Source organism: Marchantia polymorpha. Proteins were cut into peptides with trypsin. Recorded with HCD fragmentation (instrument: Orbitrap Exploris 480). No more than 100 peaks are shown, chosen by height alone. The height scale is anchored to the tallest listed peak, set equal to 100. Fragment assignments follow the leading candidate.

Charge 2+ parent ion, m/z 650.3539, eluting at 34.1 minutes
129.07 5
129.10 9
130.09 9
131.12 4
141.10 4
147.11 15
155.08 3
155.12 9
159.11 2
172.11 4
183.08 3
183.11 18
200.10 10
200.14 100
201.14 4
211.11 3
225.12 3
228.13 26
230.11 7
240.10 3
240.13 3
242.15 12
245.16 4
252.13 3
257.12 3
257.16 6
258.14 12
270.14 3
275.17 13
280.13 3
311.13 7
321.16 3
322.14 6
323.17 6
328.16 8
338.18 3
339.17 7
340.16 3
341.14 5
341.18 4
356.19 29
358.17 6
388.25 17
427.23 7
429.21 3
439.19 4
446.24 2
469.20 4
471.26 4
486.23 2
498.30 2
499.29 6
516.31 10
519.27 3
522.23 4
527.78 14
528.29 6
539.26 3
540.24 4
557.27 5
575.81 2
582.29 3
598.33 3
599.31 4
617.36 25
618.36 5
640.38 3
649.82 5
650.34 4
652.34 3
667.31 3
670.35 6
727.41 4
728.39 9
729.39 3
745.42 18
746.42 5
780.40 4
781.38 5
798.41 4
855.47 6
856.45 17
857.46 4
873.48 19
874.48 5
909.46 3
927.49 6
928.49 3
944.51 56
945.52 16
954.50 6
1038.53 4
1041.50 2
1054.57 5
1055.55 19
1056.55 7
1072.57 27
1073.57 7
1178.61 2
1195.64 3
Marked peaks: 129.10: y1-18, 130.09: y1-17, 147.11: y1, 172.11: internal QA-28, 200.10: internal QA, 200.14: a2, 201.14: a2 13C, 211.11: b2-17, 228.13: b2, 230.11: internal QT, 242.15: internal LQ, 257.12: internal QQ, 257.16: y2-18, 258.14: y2-17, 275.17: y2, 328.16: internal QAQ, 338.18: b3-18, 339.17: b3-17, 340.16: internal QQT-18, 356.19: b3, 358.17: internal QQT, 388.25: y3, 427.23: b4, 429.21: internal AQQT, 471.26: internal QTQL, 486.23: internal QQTQ, 498.30: y4-18, 499.29: y4-17, 516.31: y4, 527.78: y9-18^2, 528.29: y9-18^2 13C, 617.36: y5, 618.36: y5 13C, 727.41: y6-18, 728.39: y6-17, 729.39: y6-17 13C, 745.42: y6, 746.42: y6 13C, 855.47: y7-18, 856.45: y7-17, 857.46: y7-17 13C, 873.48: y7, 874.48: y7 13C, 927.49: y8-17, 928.49: y8-17 13C, 944.51: y8, 945.52: y8 13C, 1054.57: y9-18, 1055.55: y9-17, 1056.55: y9-17 13C, 1072.57: y9, 1073.57: y9 13C
Best hit: NLQAQQTQLQK - 99%
Error: -0.8 ppm
Matched intensity: 76%
Backbone bonds with an ion: 9 of 10
From protein: Rho-GAP domain-containing protein (AXG93_4510s1030, A0A176WE20)
Organism: Marchantia polymorpha
Precursor neutral mass: 1298.693 Da